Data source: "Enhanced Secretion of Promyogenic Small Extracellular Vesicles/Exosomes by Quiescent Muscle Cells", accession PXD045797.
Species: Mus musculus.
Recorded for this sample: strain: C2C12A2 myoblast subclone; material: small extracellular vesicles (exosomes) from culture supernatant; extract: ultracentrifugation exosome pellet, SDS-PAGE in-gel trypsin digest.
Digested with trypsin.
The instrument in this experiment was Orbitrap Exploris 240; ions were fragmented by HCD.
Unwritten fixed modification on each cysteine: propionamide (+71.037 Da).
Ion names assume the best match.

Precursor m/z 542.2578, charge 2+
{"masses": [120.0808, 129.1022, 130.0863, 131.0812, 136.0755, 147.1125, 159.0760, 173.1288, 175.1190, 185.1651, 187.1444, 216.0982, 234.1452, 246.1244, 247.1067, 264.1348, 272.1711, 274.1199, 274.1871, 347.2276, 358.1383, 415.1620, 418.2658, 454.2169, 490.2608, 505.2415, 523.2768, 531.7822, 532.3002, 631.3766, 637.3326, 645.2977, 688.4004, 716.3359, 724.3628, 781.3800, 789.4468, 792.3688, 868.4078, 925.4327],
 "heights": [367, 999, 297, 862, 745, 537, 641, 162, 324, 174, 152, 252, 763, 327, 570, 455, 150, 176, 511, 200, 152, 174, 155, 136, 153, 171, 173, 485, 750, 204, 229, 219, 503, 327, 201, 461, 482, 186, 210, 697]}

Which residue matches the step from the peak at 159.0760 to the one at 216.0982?
The gap equals 57.0222 and corresponds to glycine (G), which has a residue mass of 57.0215.

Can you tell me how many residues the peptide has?
11 residues long.

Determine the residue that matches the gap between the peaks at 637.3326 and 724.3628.
A difference of 87.0302 is observed; it matches serine (S), residue mass 87.0320.

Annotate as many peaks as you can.
ion	m/z
y1	175.1190
y2	274.1871
y4	490.2608
y5	637.3326
y6	724.3628
y7	781.3800
y8	868.4078
y9	925.4327
b2	159.0760
b3	216.0982
y9-H2O²⁺	454.2169
a2	131.0812
F immonium	120.0808

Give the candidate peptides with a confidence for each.
1. SAGSGSFTDVR (very strong, 99%)